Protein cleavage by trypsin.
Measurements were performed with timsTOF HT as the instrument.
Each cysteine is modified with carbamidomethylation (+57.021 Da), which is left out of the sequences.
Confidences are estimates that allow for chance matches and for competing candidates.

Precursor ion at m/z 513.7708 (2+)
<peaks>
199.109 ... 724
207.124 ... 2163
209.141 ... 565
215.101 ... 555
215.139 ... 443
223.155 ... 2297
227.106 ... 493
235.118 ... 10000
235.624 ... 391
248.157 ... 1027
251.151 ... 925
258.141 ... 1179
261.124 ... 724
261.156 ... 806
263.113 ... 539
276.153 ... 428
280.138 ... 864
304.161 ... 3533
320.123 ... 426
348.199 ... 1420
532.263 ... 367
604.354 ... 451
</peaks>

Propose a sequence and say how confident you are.
PHIFIDER - 0.95

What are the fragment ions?
y2+: 304.161
y4+: 532.263
b2+: 235.118
b3+: 348.199
a2+: 207.124
int HI-CO: 223.155
int HI: 251.151

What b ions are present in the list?
b2 and b3.

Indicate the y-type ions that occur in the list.
y2 and y4.